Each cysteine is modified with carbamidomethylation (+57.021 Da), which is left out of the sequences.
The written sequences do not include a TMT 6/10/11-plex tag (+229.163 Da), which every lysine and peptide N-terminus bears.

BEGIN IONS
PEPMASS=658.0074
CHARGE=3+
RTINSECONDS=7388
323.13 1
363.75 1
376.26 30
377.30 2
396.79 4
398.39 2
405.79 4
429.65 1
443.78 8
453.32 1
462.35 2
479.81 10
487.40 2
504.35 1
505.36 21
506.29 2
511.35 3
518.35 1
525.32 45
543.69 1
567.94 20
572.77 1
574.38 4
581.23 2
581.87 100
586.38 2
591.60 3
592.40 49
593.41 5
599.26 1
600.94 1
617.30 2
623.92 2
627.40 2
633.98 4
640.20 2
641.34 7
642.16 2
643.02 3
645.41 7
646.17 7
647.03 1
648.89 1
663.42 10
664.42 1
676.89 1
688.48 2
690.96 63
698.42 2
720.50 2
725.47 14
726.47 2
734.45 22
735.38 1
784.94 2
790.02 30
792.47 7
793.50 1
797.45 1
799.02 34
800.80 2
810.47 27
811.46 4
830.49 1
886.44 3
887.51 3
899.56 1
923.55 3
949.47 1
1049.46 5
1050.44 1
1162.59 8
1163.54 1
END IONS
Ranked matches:
  HMEVCYIFASEK, probability 99%
Modifications: only the fixed ones
Chemical formula: C83[13C]8H140N18[15N]2O24S2
Mass error: +0.2 ppm
Intensity explained: 82%
Backbone bonds with an ion: 7 of 11
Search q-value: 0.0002
Organism: Homo sapiens
Neutral mass: 1971.000 Da
Residues the ladder does not order: H1-C5
Ion assignments: {"376.26": "y1", "377.30": "y1 M+1", "405.79": "y5++", "443.78": "b5++", "487.40": "y2-H2O", "505.36": "y2", "506.29": "y2 M+1", "525.32": "b6++", "574.38": "y3-H2O", "581.87": "b7++", "592.40": "y3", "593.41": "y3 M+1", "645.41": "y4-H2O", "663.42": "y4", "664.42": "y4 M+1", "690.96": "b9++", "725.47": "b10-H2O++", "734.45": "b10++", "790.02": "b11-H2O++", "792.47": "y5-H2O", "793.50": "y5-H2O M+1", "799.02": "b11++", "810.47": "y5", "811.46": "y5 M+1", "886.44": "b5", "923.55": "y6", "1049.46": "b6", "1050.44": "b6 M+1", "1162.59": "b7", "1163.54": "b7 M+1"}

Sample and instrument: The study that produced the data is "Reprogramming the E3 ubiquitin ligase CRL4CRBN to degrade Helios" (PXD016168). In terms of species, the sample is from Homo sapiens. Sample conditions: run type: fraction series; strain: Jurkat; material: cells; health: T-cell acute lymphoblastic leukemia cell line; time: 4 hours; tmt channels: vehicle (DMSO) x3, ALV1 1 µM, ALV2 1 µM; fraction: 7. The peptides result from digestion with trypsin. Fragmentation by CID; spectra measured on Orbitrap Fusion Lumos. Fragments were measured at unit resolution, so match them within 0.5 m/z.